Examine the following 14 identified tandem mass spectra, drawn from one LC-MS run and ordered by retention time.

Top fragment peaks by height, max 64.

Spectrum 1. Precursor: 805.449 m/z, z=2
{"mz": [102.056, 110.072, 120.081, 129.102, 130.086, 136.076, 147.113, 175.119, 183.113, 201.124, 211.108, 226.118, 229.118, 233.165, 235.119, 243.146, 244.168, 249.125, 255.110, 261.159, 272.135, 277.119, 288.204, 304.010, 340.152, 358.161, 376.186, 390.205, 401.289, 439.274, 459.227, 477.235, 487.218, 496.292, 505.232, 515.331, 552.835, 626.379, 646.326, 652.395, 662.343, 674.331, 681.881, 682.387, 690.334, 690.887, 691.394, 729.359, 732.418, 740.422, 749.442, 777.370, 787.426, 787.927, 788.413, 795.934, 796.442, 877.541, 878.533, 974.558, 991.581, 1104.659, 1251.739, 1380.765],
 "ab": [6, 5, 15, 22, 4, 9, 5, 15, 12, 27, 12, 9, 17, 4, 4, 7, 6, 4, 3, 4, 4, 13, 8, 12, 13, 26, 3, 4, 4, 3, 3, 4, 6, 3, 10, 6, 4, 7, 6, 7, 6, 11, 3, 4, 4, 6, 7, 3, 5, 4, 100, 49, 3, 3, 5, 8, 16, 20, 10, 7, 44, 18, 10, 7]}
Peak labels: 102.06: a1, 110.07: imm. H, 120.08: imm. F, 175.12: y1, 201.12: a2, 211.11: b2-H2O, 229.12: b2, 233.17: FL-CO internal, 235.12: PH internal, 243.15: NK internal, 249.13: EF-CO internal, 261.16: FL internal, 277.12: EF internal, 288.20: y2, 340.15: b3-H2O, 358.16: b3, 376.19: VEF internal, 390.21: EFL internal, 401.29: y3, 439.27: y7^2, 477.24: a4, 487.22: b4-H2O, 496.29: y8^2, 505.23: b4, 515.33: y4, 552.84: y9^2, 626.38: y10^2, 652.40: y5, 681.88: y11-H2O^2, 682.39: y11-NH3^2, 690.89: y11^2, 691.39: y11^2 iso1, 732.42: y6-NH3, 740.42: y12^2, 749.44: y6, 795.93: precursor-H2O^2, 796.44: precursor-NH3^2, 877.54: y7, 974.56: y8-NH3, 991.58: y8, 1104.66: y9, 1251.74: y10, 1380.77: y11
Best hit: EVEFLNKPHNIIR at M+1
Conf.: very strong, 99%
Share of listed intensity explained: 73%
Cleavages seen: 12 of 12
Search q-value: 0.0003
Protein: Methyl-accepting chemotaxis protein (HCBAA847_1207, A0AAI8QGA0)

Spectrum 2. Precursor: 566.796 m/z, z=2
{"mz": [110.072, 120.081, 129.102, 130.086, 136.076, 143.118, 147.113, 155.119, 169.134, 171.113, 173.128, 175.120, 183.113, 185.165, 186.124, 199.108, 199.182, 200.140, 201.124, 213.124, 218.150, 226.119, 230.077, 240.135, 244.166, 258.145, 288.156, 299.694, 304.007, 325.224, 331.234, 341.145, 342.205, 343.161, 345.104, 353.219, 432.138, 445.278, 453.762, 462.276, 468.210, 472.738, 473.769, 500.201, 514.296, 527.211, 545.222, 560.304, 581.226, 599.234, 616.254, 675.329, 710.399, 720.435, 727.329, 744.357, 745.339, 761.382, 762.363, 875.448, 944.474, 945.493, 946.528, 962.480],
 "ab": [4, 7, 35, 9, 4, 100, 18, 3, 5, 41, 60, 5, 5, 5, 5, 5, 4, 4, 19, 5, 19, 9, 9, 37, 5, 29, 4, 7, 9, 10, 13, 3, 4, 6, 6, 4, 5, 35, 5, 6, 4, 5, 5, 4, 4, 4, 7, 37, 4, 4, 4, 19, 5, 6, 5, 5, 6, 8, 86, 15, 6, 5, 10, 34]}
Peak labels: 129.10: y1-H2O, 130.09: y1-NH3, 143.12: a2, 147.11: y1, 171.11: b2, 200.14: y2-H2O, 201.12: y2-NH3, 218.15: y2, 230.08: N[Deamidated]N internal, 240.14: b3-H2O, 258.15: b3, 288.16: SLS internal, 331.23: y3, 343.16: N[Deamidated]NL internal, 345.10: DN[Deamidated]N internal, 353.22: b4-H2O, 432.14: SDN[Deamidated]N internal, 445.28: y4, 472.74: y9-H2O^2, 560.30: y5, 675.33: y6, 744.36: y7-H2O, 745.34: y7-NH3, 762.36: y7, 875.45: y8, 944.47: y9-H2O, 962.48: y9
Best hit: GLSLSDN[Deamidated]NLAK
Conf.: strong, 85%
Also possible: GLSLSDNN[Deamidated]LAK - very weak, 10%
Share of listed intensity explained: 70%
Cleavages seen: 9 of 10
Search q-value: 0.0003
Protein: Aconitate hydratase B (acnB, A0AAI8QH17)

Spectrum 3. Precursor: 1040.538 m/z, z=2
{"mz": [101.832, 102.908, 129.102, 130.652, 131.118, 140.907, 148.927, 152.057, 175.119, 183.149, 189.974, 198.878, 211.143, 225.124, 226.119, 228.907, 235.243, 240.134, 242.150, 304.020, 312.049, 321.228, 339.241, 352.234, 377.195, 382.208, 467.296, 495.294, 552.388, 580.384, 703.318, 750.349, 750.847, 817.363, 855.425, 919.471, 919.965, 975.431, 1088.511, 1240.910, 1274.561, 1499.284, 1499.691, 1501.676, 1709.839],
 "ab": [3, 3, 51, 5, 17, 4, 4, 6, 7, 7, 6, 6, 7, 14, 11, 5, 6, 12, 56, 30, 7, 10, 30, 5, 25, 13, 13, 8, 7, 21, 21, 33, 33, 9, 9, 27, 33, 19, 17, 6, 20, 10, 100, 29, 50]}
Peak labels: 175.12: y1, 183.15: PI-CO internal, 211.14: PI internal, 225.12: b2-NH3, 226.12: PQ internal, 242.15: b2, 339.24: KPI internal, 352.23: b3-H2O, 377.20: y3, 467.30: b4, 552.39: a5, 580.38: b5, 703.32: y6, 750.35: y14^2, 750.85: y14^2 iso1, 817.36: y7, 855.43: y16^2, 919.47: y17^2, 975.43: y9, 1088.51: y10, 1274.56: y12, 1499.69: y14, 1709.84: y16
Best hit: LQKPIPQGELGTNPNDMAR at M+1
Conf.: very strong, 99%
Share of listed intensity explained: 66%
Cleavages seen: 11 of 18
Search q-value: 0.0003

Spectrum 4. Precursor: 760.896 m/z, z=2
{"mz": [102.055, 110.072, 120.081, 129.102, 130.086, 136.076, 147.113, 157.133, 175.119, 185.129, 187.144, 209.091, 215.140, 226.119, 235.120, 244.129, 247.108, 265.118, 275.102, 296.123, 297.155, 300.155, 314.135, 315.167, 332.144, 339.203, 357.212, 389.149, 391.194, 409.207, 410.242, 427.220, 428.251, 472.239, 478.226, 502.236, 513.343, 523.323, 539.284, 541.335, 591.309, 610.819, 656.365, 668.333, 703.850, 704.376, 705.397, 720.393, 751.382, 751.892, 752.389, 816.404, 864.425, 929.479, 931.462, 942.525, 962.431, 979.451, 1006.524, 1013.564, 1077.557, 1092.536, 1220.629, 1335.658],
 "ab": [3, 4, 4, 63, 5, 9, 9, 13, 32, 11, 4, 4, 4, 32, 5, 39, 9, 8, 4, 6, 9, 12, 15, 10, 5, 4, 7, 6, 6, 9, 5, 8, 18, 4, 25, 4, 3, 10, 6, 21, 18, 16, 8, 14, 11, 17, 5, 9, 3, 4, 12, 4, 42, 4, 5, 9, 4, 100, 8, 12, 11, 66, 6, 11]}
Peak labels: 157.13: a2, 175.12: y1, 185.13: b2, 244.13: DK internal, 300.16: b3, 315.17: ADK internal, 357.21: DKI internal, 389.15: IDC[Carbamidomethyl] internal, 391.19: y3, 410.24: b4-H2O, 428.25: b4, 472.24: DKID internal, 478.23: y4, 502.24: IDC[Carbamidomethyl]L internal, 513.34: a5, 523.32: b5-H2O, 541.34: b5, 591.31: y5, 610.82: y10^2, 656.37: b6, 668.33: y11^2, 703.85: y12^2, 751.38: precursor-H2O^2, 864.43: y7, 929.48: b8, 962.43: y8-NH3, 979.45: y8, 1092.54: y9, 1220.63: y10, 1335.66: y11
Best hit: IADKIDC[Carbamidomethyl]LLSTDR at M+1
Conf.: very strong, 99%
Share of listed intensity explained: 62%
Cleavages seen: 10 of 12
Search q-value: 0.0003
Protein: UDP-N-acetyl-D-glucosamine 2-epimerase, UDP-hydrolysing (neuC, A0AAI8MLZ1)

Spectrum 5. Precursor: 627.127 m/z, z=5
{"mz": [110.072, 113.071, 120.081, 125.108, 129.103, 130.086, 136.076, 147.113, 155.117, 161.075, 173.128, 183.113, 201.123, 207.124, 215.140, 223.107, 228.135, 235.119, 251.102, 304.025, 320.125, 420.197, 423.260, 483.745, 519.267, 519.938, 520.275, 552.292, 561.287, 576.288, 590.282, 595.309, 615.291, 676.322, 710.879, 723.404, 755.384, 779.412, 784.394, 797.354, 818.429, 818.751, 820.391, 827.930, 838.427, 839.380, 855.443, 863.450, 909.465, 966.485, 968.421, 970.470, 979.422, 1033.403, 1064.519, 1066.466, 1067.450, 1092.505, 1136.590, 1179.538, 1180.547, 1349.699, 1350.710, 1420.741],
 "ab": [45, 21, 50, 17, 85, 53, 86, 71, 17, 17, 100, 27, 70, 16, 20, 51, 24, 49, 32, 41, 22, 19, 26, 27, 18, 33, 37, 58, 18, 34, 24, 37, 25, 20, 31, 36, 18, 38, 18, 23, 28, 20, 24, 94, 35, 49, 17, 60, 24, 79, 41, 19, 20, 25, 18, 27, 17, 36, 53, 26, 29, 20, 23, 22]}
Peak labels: 110.07: imm. H, 129.10: y1-H2O, 130.09: y1-NH3, 136.08: imm. Y, 147.11: y1, 173.13: a2, 183.11: b2-H2O, 201.12: b2, 207.12: PH-CO internal, 223.11: SY-CO internal, 228.14: VQ internal, 235.12: PH internal, 251.10: SY internal, 420.20: PHAN internal, 423.26: y3, 483.75: y9^2, 519.27: PHANV internal, 519.94: y15^3, 520.28: y4-H2O, 552.29: y16^3, 576.29: PHANVG internal, 590.28: b10^2, 595.31: y5, 710.88: y14^2, 723.40: y6, 779.41: y15^2, 818.43: y23^3, 827.93: y16^2, 838.43: y7, 863.45: y17^2, 909.47: y8, 966.49: y9, 1136.59: y11, 1179.54: b10, 1180.55: b10 iso1, 1349.70: y13, 1350.71: y13 iso1, 1420.74: y14
Best hit: LSSYVQHSYNLIAPHANVGIGADKGDYIK at M+1
Conf.: very strong, 99%
Share of listed intensity explained: 72%
Cleavages seen: 16 of 28
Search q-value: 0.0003

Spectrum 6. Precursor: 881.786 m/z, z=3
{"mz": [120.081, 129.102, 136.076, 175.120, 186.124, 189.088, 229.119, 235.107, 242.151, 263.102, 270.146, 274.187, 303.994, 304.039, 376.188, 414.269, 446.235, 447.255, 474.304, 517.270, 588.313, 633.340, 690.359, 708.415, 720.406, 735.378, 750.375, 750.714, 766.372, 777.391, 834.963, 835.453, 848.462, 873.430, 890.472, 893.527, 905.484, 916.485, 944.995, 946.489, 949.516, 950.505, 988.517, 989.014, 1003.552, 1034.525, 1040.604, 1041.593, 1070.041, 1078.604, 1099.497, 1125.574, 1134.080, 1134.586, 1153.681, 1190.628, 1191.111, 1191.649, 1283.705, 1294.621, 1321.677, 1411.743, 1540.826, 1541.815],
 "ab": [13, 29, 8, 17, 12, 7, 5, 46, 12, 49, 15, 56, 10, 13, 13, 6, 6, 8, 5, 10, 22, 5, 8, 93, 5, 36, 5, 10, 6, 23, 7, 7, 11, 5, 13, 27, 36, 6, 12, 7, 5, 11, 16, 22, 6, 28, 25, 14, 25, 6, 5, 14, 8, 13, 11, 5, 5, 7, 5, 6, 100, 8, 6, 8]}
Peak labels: 120.08: imm. F, 136.08: imm. Y, 175.12: y1, 186.12: GK internal, 235.11: a2, 242.15: IQ internal, 263.10: b2, 274.19: y2, 376.19: b3, 474.30: y4, 708.42: y6, 834.96: y14^2, 893.53: y8, 916.49: y15^2, 945.00: y16^2, 988.52: y17^2, 989.01: y17^2 iso1, 1040.60: y9, 1070.04: y18^2, 1125.57: y19-NH3^2, 1134.08: y19^2, 1134.59: y19^2 iso1, 1153.68: y10, 1190.63: y20^2, 1411.74: y12, 1540.83: y13
Best hit: DFIQYSGYKEEEIFGKPHSIVR at M+1
Conf.: strong, 90%
Share of listed intensity explained: 51%
Cleavages seen: 16 of 21
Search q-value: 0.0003
Protein: Methyl-accepting chemotaxis protein (HCBAA847_2155, A0AAI8QH60)

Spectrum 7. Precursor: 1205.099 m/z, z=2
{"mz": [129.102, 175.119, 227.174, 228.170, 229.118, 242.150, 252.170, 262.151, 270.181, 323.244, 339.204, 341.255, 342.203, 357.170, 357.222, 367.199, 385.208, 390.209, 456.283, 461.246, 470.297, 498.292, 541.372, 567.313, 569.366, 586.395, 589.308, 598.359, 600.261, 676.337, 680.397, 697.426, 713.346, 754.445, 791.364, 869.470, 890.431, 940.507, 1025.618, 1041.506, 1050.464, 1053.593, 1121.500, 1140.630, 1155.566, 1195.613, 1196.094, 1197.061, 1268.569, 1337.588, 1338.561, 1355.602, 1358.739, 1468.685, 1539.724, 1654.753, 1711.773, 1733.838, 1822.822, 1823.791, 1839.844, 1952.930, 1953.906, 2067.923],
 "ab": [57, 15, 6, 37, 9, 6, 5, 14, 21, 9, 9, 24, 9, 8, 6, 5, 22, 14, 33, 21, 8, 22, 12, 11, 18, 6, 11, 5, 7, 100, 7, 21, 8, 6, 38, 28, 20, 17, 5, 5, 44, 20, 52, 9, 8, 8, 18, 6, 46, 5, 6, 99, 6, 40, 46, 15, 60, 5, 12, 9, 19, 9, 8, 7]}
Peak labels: 175.12: y1, 228.17: b2, 229.12: ID internal, 242.15: LQ internal, 262.15: y2, 323.24: b3-H2O, 341.26: b3, 342.20: IDL internal, 390.21: y3, 456.28: b4, 461.25: y4, 470.30: KIDL internal, 541.37: a5, 569.37: b5, 589.31: y5, 676.34: y6, 680.40: b6-NH3, 697.43: b6, 754.45: b7, 791.36: y7, 869.47: b8, 890.43: y8, 940.51: b9, 1050.46: y9, 1053.59: b10, 1121.50: y10, 1140.63: b11, 1196.09: precursor-NH3^2, 1268.57: y11, 1337.59: y12-H2O, 1355.60: y12, 1358.74: b13, 1468.69: y13, 1539.72: y14, 1654.75: y15, 1711.77: y16, 1839.84: y17, 1952.93: y18, 2067.92: y19
Best hit: VKIDLQGDALSFAC[Carbamidomethyl]VDSQAQSR at M+1
Conf.: very strong, 99%
Share of listed intensity explained: 78%
Cleavages seen: 20 of 21
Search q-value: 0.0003
Protein: Large ribosomal subunit protein uL6 (rplF, A0AAI8MLN1)

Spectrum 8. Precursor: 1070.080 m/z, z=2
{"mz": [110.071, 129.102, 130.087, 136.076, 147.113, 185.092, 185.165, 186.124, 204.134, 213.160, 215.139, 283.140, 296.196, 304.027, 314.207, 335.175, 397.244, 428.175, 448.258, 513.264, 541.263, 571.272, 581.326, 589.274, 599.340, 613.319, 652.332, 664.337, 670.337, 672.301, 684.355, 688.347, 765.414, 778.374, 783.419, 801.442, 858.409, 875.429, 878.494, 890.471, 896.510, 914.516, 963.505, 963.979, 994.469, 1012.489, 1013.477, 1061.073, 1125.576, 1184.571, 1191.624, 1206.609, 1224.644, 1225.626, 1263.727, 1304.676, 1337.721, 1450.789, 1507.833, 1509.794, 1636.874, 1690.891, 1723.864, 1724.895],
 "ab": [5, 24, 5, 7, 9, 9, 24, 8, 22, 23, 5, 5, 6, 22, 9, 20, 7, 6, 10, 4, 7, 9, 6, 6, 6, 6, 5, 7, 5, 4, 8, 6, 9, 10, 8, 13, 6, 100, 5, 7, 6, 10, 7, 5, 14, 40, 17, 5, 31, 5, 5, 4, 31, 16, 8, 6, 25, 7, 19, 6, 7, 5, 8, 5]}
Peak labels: 110.07: imm. H, 129.10: y1-H2O, 130.09: y1-NH3, 147.11: y1, 185.17: a2, 186.12: y2-H2O, 204.13: y2, 213.16: b2, 215.14: LT internal, 296.20: b3-H2O, 314.21: b3, 335.18: y3, 397.24: b4-H2O, 428.18: PNSE internal, 448.26: y4, 541.26: PNSEL internal, 613.32: b6-H2O, 664.34: y6, 670.34: b7-H2O, 672.30: PNSELM internal, 688.35: b7, 778.37: y7, 783.42: b8-H2O, 801.44: b8, 858.41: y8-NH3, 875.43: y8, 896.51: b9-H2O, 914.52: b9, 963.51: y18^2, 994.47: y9-H2O, 1012.49: y9, 1061.07: precursor-NH3^2, 1125.58: y10, 1224.64: y11, 1263.73: b12, 1337.72: y12, 1450.79: y13, 1507.83: y14, 1636.87: y15, 1690.89: b16
Best hit: VLTTSEGLLVLHPNSELMGK at M+1
Conf.: very strong, 99%
Share of listed intensity explained: 76%
Cleavages seen: 16 of 19
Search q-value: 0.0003

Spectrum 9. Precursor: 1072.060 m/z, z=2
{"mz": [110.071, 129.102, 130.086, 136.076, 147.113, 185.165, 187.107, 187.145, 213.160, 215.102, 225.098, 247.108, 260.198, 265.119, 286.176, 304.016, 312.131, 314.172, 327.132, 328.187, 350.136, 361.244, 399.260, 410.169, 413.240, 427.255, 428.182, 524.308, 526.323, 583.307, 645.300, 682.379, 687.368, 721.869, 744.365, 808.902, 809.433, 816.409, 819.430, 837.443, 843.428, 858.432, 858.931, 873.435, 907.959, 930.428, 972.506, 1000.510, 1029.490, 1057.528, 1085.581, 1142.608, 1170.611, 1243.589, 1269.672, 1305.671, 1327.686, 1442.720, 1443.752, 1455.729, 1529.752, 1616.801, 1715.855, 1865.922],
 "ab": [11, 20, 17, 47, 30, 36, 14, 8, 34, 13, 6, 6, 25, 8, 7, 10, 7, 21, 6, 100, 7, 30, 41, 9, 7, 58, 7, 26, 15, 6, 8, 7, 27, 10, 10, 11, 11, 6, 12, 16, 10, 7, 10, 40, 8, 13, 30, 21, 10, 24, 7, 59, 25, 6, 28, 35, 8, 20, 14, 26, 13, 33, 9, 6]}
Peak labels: 110.07: imm. H, 129.10: y1-H2O, 130.09: y1-NH3, 136.08: imm. Y, 147.11: y1, 185.17: a2, 187.11: VS internal, 213.16: b2, 215.10: VD internal, 225.10: SH internal, 247.11: YT-H2O internal, 260.20: y2, 265.12: YT internal, 286.18: VVS internal, 312.13: SSH internal, 314.17: VDV internal, 327.13: YY internal, 328.19: b3, 350.14: GEY internal, 361.24: y3, 399.26: a4, 410.17: YYT-H2O internal, 413.24: VDVV internal, 427.26: b4, 428.18: YYT internal, 524.31: y4, 526.32: b5, 682.38: b7-H2O, 687.37: y5, 721.87: y12^2, 808.90: y14^2, 816.41: y6, 819.43: b8-H2O, 837.44: b8, 858.43: y15^2, 858.93: y15^2 iso1, 873.44: y7, 907.96: y16^2, 972.51: y8, 1000.51: b9, 1057.53: b10, 1085.58: y9, 1142.61: y10, 1170.61: b11, 1269.67: b12, 1305.67: y11, 1442.72: y12, 1455.73: b14, 1529.75: y13, 1616.80: y14, 1715.86: y15
Best hit: LVDVVSSHYGLVGEYYTIK at M+1
Conf.: very strong, 99%
Share of listed intensity explained: 90%
Cleavages seen: 17 of 18
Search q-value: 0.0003
Protein: Oligoendopeptidase (pepF, A0AAI8QGY9)

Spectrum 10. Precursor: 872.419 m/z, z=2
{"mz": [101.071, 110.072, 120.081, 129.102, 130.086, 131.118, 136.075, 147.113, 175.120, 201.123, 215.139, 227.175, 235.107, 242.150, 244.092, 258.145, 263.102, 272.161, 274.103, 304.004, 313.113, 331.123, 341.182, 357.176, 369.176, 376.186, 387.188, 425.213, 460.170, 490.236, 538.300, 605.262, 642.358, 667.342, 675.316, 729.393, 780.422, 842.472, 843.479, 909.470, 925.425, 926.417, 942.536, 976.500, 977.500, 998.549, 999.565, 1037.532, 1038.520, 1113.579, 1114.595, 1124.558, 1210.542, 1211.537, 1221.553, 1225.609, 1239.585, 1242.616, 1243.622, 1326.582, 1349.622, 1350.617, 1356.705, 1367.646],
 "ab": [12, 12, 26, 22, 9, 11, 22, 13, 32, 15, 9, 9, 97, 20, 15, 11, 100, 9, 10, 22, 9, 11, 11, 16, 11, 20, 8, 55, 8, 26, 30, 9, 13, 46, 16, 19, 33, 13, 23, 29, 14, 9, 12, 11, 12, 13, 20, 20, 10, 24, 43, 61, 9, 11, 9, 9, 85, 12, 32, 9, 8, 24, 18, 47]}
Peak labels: 101.07: imm. Q, 120.08: imm. F, 136.08: imm. Y, 175.12: y1, 201.12: IS internal, 235.11: a2, 242.15: IQ internal, 244.09: QD internal, 263.10: b2, 313.11: QDS-H2O internal, 331.12: QDS internal, 357.18: IQD internal, 376.19: b3, 425.21: y3, 460.17: DSQE internal, 538.30: y4, 667.34: y5, 675.32: y11-H2O^2, 780.42: y6, 909.47: y7, 1037.53: y8, 1124.56: y9, 1239.59: y10, 1349.62: y11-H2O, 1350.62: y11-NH3, 1367.65: y11
Best hit: DFIQDSQEIEISYR at M+1
Conf.: very strong, 99%
Share of listed intensity explained: 61%
Cleavages seen: 11 of 13
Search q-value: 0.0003
Protein: N-(5'-phosphoribosyl)anthranilate isomerase (trpF, A0AAI8QGL8)

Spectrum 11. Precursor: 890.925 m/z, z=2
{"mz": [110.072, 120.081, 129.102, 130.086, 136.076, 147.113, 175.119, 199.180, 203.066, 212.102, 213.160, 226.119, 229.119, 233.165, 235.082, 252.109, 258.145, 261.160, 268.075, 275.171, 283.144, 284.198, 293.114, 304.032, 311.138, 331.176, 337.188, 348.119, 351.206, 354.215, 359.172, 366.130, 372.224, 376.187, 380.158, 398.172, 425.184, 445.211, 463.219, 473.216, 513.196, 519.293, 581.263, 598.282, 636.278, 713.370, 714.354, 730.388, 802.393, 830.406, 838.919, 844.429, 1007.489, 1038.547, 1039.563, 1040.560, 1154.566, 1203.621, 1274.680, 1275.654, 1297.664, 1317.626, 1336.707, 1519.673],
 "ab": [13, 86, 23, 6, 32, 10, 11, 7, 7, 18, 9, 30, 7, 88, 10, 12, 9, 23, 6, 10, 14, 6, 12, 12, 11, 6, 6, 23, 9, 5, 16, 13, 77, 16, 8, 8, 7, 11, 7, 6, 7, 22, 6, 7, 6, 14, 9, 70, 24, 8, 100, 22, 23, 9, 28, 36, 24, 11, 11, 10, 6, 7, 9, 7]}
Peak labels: 120.08: imm. F, 129.10: y1-H2O, 130.09: y1-NH3, 136.08: imm. Y, 147.11: y1, 203.07: DS internal, 212.10: NP internal, 226.12: PQ internal, 229.12: ID internal, 233.17: a2, 258.15: y2-NH3, 261.16: b2, 275.17: y2, 283.14: YF-CO internal, 311.14: YF internal, 348.12: DSY-H2O internal, 354.22: y3-H2O, 359.17: PNF internal, 366.13: DSY internal, 372.22: y3, 376.19: b3, 380.16: SYF-H2O internal, 398.17: SYF internal, 425.18: FYN internal, 445.21: b4-H2O, 463.22: b4, 473.22: NPNF internal, 513.20: DSYF internal, 519.29: y4, 730.39: y6, 844.43: y7, 1007.49: y8, 1154.57: y9, 1317.63: y10, 1519.67: y12
Best hit: FIDSYFYNPNFPQK at M+1
Conf.: very strong, 99%
Share of listed intensity explained: 65%
Cleavages seen: 11 of 13
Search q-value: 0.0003
Protein: Tetraacyldisaccharide 4'-kinase (lpxK, A0AAI8MKQ1)

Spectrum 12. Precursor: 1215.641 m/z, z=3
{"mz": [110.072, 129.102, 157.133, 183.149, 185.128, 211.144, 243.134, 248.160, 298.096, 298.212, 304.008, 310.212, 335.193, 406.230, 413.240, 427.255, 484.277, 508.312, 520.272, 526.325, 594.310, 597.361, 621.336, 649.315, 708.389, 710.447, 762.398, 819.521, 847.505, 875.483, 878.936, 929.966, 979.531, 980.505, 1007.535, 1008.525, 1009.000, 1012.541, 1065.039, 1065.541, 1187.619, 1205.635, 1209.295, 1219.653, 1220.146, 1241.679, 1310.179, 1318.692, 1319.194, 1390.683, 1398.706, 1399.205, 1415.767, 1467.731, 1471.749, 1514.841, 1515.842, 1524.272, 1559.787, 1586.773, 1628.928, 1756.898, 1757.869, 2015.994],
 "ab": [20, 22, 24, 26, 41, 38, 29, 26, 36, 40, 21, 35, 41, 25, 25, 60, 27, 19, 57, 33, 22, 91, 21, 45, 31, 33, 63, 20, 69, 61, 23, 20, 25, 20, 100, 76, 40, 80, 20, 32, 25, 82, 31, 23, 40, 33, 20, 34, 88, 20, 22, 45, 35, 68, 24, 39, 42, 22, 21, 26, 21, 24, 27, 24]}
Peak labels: 110.07: imm. H, 129.10: y1-H2O, 157.13: a2, 183.15: PL-CO internal, 185.13: b2, 211.14: PL internal, 243.13: LE internal, 248.16: y2, 298.10: HC[Carbamidomethyl] internal, 298.21: b3, 310.21: PLV internal, 335.19: y3, 406.23: y4, 413.24: LEVA internal, 427.26: b4, 508.31: b5-H2O, 520.27: y5, 526.33: b5, 594.31: b11-H2O^2, 597.36: b6, 649.32: y6, 708.39: b13^2, 710.45: b7, 762.40: y7, 847.51: b8, 875.48: y8, 878.94: y16^2, 1007.54: b9, 1012.54: y9, 1065.04: y20^2, 1065.54: y20^2 iso1, 1187.62: b11-H2O, 1205.64: b11, 1209.30: precursor-NH3^3, 1219.65: y23^2, 1220.15: y23^2 iso1, 1241.68: y11, 1310.18: y25-NH3^2, 1318.69: y25^2, 1319.19: y25^2 iso1, 1398.71: y26^2, 1399.21: y26^2 iso1, 1415.77: b13, 1471.75: y13, 1514.84: b14, 1515.84: b14 iso1, 1586.77: y14, 2015.99: y19
Best hit: ALLEVALHC[Carbamidomethyl]PTPLVIGTTGLDDDTKHLLENASTK at M+2
Conf.: very strong, 99%
Share of listed intensity explained: 80%
Cleavages seen: 24 of 33
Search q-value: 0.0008
Protein: 4-hydroxy-tetrahydrodipicolinate reductase (dapB, A0AAI8MNQ4)

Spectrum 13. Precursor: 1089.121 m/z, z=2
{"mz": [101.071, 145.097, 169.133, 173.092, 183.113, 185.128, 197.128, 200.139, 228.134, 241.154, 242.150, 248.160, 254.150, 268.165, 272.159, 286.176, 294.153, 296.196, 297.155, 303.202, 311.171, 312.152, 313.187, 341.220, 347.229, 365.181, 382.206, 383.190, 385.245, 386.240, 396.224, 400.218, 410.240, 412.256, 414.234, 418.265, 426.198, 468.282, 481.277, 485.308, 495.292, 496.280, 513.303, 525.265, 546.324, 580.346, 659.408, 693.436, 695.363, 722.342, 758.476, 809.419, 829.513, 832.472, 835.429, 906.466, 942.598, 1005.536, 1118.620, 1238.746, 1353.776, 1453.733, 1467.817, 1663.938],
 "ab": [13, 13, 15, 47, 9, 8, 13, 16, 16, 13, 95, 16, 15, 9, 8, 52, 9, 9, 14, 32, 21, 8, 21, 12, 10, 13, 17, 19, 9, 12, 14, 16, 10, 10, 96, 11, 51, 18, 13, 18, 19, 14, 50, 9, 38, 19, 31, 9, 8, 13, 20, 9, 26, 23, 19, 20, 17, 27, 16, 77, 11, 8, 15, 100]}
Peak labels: 101.07: imm. Q, 145.10: a2, 169.13: VP-CO internal, 173.09: b2, 185.13: AL internal, 197.13: VP internal, 200.14: QV-CO internal, 228.13: QV internal, 242.15: LQ internal, 248.16: y2, 254.15: AVT-H2O internal, 268.17: b3-H2O, 272.16: AVT internal, 286.18: b3, 296.20: VPV internal, 297.16: PAQ internal, 311.17: PVN internal, 313.19: ALQ internal, 341.22: LQV internal, 347.23: y3, 386.24: a4, 396.22: b4-H2O, 410.24: VPVN internal, 412.26: ALQV internal, 414.23: b4, 418.27: y4, 426.20: PVND internal, 481.28: PAQLA internal, 485.31: a5, 495.29: b5-H2O, 496.28: b5-NH3, 513.30: b5, 546.32: y6, 580.35: PAQLAV internal, 659.41: y7, 758.48: y8, 829.51: y9, 832.47: y17^2, 942.60: y10, 1238.75: y13, 1353.78: y14, 1467.82: y15, 1663.94: y17
Best hit: TALQVPVNDPAQLAVIGAAVTK at M+1
Conf.: very strong, 99%
Share of listed intensity explained: 79%
Cleavages seen: 15 of 21
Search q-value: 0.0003
Protein: Monooxygenase (HCBAA847_2291, A0AAI8QHA4)

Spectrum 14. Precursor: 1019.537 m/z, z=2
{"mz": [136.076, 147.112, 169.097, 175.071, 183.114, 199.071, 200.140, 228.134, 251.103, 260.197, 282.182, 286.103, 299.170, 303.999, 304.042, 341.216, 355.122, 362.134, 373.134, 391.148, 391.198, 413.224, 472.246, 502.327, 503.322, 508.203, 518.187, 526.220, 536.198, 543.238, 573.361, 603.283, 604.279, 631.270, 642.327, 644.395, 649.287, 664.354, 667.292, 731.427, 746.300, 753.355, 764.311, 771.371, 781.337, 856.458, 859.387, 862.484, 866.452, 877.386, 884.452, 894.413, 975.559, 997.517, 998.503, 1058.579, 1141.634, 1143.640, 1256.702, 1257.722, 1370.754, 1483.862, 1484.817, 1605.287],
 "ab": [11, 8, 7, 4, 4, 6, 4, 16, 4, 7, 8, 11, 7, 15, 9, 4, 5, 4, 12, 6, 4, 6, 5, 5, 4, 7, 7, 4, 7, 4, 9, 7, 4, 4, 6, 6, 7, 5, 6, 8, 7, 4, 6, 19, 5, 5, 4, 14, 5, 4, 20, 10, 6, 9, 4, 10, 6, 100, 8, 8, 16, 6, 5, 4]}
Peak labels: 136.08: imm. Y, 147.11: y1, 169.10: PA internal, 175.07: b2, 200.14: LN-CO internal, 228.13: LN internal, 251.10: SY internal, 260.20: y2, 282.18: IPA internal, 286.10: b3-H2O, 341.22: LNI internal, 373.13: b4-H2O, 391.15: b4, 391.20: YLN internal, 413.22: PAIM internal, 502.33: y4, 536.20: b5-H2O, 573.36: y5, 644.40: y6, 649.29: b6-H2O, 667.29: b6, 731.43: y7, 764.31: b7-NH3, 781.34: b7, 862.48: y8, 877.39: b8-NH3, 894.41: b8, 975.56: y9, 1143.64: y11, 1370.75: y13, 1483.86: y14
Best hit: SSESYLNIPAIMSAAELLK at M+1
Conf.: very strong, 99%
Share of listed intensity explained: 59%
Cleavages seen: 14 of 18
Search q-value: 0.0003
Protein: Biotin carboxylase (accC, A0AAI8QHF9)

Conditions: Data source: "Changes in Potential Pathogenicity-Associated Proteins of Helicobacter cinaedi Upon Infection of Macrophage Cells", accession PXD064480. Source organism: Helicobacter cinaedi CCUG 18818 = ATCC BAA-847. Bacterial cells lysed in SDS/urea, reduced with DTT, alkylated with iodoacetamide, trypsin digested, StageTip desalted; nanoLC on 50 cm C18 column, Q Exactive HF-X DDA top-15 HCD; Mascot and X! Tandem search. Recorded for this sample: strain: ATCC BAA-847. The proteins underwent trypsin digestion.